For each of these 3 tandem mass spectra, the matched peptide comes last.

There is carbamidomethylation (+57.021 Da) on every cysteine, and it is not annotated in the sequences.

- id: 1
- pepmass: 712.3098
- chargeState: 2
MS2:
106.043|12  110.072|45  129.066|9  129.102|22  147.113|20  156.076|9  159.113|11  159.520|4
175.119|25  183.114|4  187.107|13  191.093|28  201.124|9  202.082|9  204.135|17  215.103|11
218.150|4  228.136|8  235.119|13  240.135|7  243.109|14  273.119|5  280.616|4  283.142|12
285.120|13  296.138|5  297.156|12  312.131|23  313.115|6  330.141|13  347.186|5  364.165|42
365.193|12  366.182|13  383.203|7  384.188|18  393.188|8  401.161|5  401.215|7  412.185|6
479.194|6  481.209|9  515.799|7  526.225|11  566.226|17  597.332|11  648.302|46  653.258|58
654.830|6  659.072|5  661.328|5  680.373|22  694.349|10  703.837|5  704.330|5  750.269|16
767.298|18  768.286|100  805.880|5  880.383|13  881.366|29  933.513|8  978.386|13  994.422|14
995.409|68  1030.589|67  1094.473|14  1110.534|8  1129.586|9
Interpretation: AGNSVNLN(+0.98)SSDCGK [strong]; alternatively AGNSVN(+0.98)LNSSDCGK [very weak]
The peaks do not settle the modification site.
Monoisotopic mass: 1422.6045 Da | Precursor error: +0.4 ppm | Cleavages seen: 12 of 13 | Neutral mass: 1422.605 Da
Peak annotations for the first candidate:
m/z 147.11: y1 +K
m/z 204.14: y2 +G
m/z 364.17: y3 +C
m/z 479.19: y4 +D
m/z 566.23: y5 +S
m/z 653.26: y6 +S
m/z 768.29: y7 +N(+0.98)
m/z 881.37: y8 +L
m/z 995.41: y9 +N
m/z 1094.47: y10 +V
m/z 129.07: b2 +AG
m/z 243.11: b3 +N
m/z 330.14: b4 +S
m/z 129.10: y1-18
m/z 187.11: y2-17
m/z 750.27: y7-18
m/z 978.39: y9-17
m/z 312.13: b4-18
m/z 313.12: b4-17
m/z 412.19: b5-17
m/z 526.23: b6-17
m/z 202.08: int. NS
m/z 228.14: int. NL

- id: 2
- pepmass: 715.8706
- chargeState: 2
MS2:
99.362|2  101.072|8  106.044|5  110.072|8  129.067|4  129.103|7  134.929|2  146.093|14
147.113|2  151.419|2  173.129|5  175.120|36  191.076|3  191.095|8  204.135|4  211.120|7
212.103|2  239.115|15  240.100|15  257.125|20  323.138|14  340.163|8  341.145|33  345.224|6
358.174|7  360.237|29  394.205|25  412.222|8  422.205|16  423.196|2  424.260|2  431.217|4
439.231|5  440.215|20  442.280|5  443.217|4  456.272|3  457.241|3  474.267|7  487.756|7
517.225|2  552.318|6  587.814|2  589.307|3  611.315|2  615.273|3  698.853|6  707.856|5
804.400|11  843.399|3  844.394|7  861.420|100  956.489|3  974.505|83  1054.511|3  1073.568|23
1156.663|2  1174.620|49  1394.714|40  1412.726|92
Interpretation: QQTVLGSQNN(+0.98)GKR [strong]; alternatively QQTVLGSQN(+0.98)NGKR [very weak]
The peaks do not settle the modification site.
Monoisotopic mass: 1429.7274 Da | Precursor error: -0.5 ppm | Cleavages seen: 9 of 12 | Neutral mass: 1429.727 Da
Peak annotations for the first candidate:
m/z 175.12: y1 +R
m/z 360.24: y3 +GK
m/z 589.31: y5 +NN(+0.98)
m/z 804.40: y7 +SQ
m/z 861.42: y8 +G
m/z 431.22: y8^2
m/z 974.51: y9 +L
m/z 487.76: y9^2
m/z 1073.57: y10 +V
m/z 1174.62: y11 +T
m/z 587.81: y11^2
m/z 257.13: b2 +QQ
m/z 358.17: b3 +T
m/z 457.24: b4 +V
m/z 956.49: b9
m/z 844.39: y8-17
m/z 422.21: y8-18^2
m/z 239.12: b2-18
m/z 240.10: b2-17
m/z 340.16: b3-18
m/z 341.15: b3-17
m/z 439.23: b4-18
m/z 440.22: b4-17
m/z 552.32: b5-18
m/z 101.07: a1

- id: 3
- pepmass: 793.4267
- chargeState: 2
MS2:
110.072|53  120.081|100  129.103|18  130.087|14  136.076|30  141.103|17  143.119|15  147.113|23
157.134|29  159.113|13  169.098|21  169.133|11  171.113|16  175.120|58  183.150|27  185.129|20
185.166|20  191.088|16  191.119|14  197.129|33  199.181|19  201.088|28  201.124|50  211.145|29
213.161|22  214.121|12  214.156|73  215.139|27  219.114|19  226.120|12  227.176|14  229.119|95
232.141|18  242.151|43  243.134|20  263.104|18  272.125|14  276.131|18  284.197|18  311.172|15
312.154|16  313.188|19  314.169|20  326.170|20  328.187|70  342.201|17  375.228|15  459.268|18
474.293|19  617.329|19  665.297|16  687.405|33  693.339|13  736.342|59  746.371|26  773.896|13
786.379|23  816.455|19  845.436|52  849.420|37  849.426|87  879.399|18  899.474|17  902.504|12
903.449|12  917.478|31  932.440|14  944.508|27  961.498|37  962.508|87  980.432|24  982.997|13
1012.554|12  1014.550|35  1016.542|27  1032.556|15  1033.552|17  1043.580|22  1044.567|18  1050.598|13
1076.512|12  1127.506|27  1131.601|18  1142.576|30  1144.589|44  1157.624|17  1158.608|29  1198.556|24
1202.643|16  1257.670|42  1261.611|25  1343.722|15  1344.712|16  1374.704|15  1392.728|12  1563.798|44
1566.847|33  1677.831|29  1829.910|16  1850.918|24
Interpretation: QISVN(+0.98)GGLEGGVVVEK [strong]
Monoisotopic mass: 1584.8359 Da | Precursor error: +1.9 ppm | Cleavages seen: 9 of 15 | Neutral mass: 1584.839 Da
Peak annotations:
m/z 147.11: y1 +K
m/z 375.23: y3 +VE
m/z 474.29: y4 +V
m/z 687.41: y7 +GGV
m/z 816.46: y8 +E
m/z 1043.58: y11 +GGL
m/z 1158.61: y12 +N(+0.98)
m/z 1257.67: y13 +V
m/z 1344.71: y14 +S
m/z 242.15: b2 +QI
m/z 129.10: y1-18
m/z 130.09: y1-17
m/z 311.17: b3-18
m/z 312.15: b3-17
m/z 214.16: a2
Further peaks fit a co-eluting peptide: DLVIEAVVENEQVK, charge 2, m/z 792.93; its peaks: b2 229.12, b3 328.19, y5 617.33, y6 746.37, y7 845.44, y8 944.51, y10 1144.59

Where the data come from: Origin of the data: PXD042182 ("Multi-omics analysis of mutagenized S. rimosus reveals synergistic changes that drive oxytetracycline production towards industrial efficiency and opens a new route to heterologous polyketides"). This sample is of Streptomyces rimosus subsp. rimosus origin. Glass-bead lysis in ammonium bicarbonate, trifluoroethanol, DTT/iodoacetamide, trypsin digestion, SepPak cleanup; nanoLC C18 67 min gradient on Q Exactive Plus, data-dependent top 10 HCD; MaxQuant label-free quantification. Protease for the digest: trypsin. Fragment m/z values are singly charged equivalents where a charge could be assigned, and as recorded otherwise.